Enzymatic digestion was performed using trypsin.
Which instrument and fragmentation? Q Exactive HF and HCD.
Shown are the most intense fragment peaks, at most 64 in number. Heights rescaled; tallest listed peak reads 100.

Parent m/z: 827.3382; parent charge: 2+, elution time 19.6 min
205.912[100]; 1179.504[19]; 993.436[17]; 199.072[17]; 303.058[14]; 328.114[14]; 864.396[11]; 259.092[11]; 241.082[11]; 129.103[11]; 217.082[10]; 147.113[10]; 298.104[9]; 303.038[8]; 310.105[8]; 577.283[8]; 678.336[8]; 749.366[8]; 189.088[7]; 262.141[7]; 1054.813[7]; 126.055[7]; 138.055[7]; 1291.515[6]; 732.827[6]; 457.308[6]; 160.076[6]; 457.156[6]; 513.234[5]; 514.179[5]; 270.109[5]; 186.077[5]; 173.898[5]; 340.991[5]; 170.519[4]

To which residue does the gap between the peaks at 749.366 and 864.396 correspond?
Measured gap 115.030 versus residue mass 115.027: a match to aspartate (D).

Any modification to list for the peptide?
None.

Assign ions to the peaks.
- y11, 1179.504
- y9, 993.436
- b2-H2O, 199.072
- b3-H2O, 328.114
- y8, 864.396
- y1-H2O, 129.103
- b2, 217.082
- y1, 147.113
- y5, 577.283
- y6, 678.336
- y7, 749.366
- a2, 189.088
- y2, 262.141
- y12-NH3, 1291.515
- b4-H2O, 457.156
- b5-H2O, 514.179

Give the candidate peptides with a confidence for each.
ESEEGEEDATSEVDK 99%

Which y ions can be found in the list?
y1, y2, y5, y6, y7, y8, y9 and y11.

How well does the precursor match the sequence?
By calculation the m/z is 827.3341, which means an error of +4.9 ppm.

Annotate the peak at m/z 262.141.
m/z 262.141 is assigned as y2, that is, the last 2 residues (DK), charge 1+.